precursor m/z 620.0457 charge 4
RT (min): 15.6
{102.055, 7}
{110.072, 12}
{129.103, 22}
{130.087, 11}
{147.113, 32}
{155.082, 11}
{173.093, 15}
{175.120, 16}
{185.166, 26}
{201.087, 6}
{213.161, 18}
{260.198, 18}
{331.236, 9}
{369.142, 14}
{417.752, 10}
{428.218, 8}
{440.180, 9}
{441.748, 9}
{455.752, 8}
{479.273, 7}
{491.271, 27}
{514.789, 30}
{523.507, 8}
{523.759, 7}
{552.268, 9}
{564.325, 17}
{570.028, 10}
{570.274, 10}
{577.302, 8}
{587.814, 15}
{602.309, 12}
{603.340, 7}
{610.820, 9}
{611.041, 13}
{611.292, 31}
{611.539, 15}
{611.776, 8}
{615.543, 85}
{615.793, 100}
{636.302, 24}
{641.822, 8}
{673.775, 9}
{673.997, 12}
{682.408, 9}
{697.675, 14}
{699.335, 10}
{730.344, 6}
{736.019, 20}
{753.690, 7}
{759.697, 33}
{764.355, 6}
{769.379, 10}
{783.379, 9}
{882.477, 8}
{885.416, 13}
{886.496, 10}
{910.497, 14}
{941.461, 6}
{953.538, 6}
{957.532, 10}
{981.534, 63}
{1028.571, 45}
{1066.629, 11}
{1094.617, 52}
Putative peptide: EAADALHDKEDETAYREAMRR
How sure: almost certain
Lower-ranked matches: -
Mods: none
Elemental formula: C101H161N33O38S
Calculated mass: 2476.1401 Da
Precursor error: +5.5 ppm
Intensity explained: 41%
Bond coverage: 12 of 20
From protein: Uncharacterized protein (DVU_1980, Q72AL2)
Protein positions: 32-52
Taxon: Nitratidesulfovibrio vulgaris
Precursor neutral mass: 2476.154 Da
Stretches of unproven order: K9-E10, T13-R20
Matched peaks: 175.12 [y1] | 577.30 [y9 2+] | 641.82 [y10 2+] | 428.22 [y10 3+] | 699.34 [y11 2+] | 552.27 [y13 3+] | 885.42 [y14 2+] | 636.30 [y15 3+] | 674.00 [y16 3+] | 697.68 [y17 3+] | 736.02 [y18 3+] | 759.70 [y19 3+] | 570.03 [y19 4+] | 783.38 [y20 3+] | 201.09 [b2] | 369.14 [b4-H2O] | 440.18 [b5-H2O] | 102.06 [a1] | 173.09 [a2] | 615.54 [p-H2O 4+] | 615.79 [p-NH3 4+] | 110.07 [imm H] | 570.27 [y19 4+ iso1]
Further peaks fit a co-eluting peptide: LVAAGRNPMAIK (2+), giving 147.11 [y1] | 213.16 [b2] | 260.20 [y2] | 331.24 [y3] | 886.50 [y8] | 910.50 [b9] | 957.53 [y9] | 981.53 [b10] | 1028.57 [y10] | 1094.62 [b11]

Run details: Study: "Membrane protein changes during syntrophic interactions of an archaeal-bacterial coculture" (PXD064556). Species in the dataset: Nitratidesulfovibrio vulgaris str. Hildenborough and Methanococcus maripaludis S2. Sample details: material: whole cells; medium: CCMA medium, anaerobic, 37 °C; time: stationary phase. Proteins were subjected to digestion with trypsin. Recorded with HCD fragmentation (instrument: Orbitrap Exploris 480).